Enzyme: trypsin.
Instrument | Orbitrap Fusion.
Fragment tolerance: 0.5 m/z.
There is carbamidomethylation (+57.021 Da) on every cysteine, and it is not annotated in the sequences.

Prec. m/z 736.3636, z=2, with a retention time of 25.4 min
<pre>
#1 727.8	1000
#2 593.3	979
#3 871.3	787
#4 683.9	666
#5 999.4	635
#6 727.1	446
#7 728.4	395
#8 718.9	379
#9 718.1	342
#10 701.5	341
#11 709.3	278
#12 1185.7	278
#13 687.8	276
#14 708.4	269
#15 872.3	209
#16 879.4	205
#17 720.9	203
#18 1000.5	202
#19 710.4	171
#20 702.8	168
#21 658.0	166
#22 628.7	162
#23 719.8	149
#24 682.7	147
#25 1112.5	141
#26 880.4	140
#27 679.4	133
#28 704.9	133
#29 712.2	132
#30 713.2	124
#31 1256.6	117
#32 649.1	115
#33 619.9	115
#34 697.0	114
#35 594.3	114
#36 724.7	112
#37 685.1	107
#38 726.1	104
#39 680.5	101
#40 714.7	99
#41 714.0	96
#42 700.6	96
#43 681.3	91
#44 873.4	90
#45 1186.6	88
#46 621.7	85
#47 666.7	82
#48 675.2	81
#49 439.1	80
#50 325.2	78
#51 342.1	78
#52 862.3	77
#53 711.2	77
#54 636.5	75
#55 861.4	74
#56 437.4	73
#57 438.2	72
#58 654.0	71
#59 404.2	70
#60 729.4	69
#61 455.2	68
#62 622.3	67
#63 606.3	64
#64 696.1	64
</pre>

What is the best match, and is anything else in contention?
1. NTGSIKYDFAAER | very strong

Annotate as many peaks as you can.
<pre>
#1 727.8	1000 p-H2O 2+
#2 593.3	979 y5
#3 871.3	787 y7
#4 683.9	666 ?
#5 999.4	635 y8
#6 727.1	446 ?
#7 728.4	395 ?
#8 718.9	379 ?
#9 718.1	342 ?
#10 701.5	341 ?
#11 709.3	278 ?
#12 1185.7	278 ?
#13 687.8	276 ?
#14 708.4	269 y6
#15 872.3	209 y7 iso1
#16 879.4	205 b8
#17 720.9	203 ?
#18 1000.5	202 y8 iso1
#19 710.4	171 ?
#20 702.8	168 ?
#21 658.0	166 ?
#22 628.7	162 y11 2+
#23 719.8	149 ?
#24 682.7	147 ?
#25 1112.5	141 y9
#26 880.4	140 b8 iso1
#27 679.4	133 y12 2+
#28 704.9	133 ?
#29 712.2	132 ?
#30 713.2	124 ?
#31 1256.6	117 y11
#32 649.1	115 ?
#33 619.9	115 ?
#34 697.0	114 ?
#35 594.3	114 y5 iso1
#36 724.7	112 ?
#37 685.1	107 ?
#38 726.1	104 ?
#39 680.5	101 ?
#40 714.7	99 ?
#41 714.0	96 ?
#42 700.6	96 ?
#43 681.3	91 ?
#44 873.4	90 ?
#45 1186.6	88 ?
#46 621.7	85 ?
#47 666.7	82 ?
#48 675.2	81 ?
#49 439.1	80 ?
#50 325.2	78 ?
#51 342.1	78 b4-H2O
#52 862.3	77 b8-NH3
#53 711.2	77 ?
#54 636.5	75 ?
#55 861.4	74 b8-H2O
#56 437.4	73 ?
#57 438.2	72 ?
#58 654.0	71 ?
#59 404.2	70 ?
#60 729.4	69 ?
#61 455.2	68 b5-H2O
#62 622.3	67 ?
#63 606.3	64 ?
#64 696.1	64 ?
</pre>

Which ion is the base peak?
The ion p-H2O 2+ gives the peak at m/z 727.8; it corresponds to the whole peptide after loss of water.

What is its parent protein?
cysteine-S-conjugate beta-lyase (B2M23_08260, A0AAC9W309), residues 13 to 25; the same sequence is also encoded elsewhere (other genes: 1).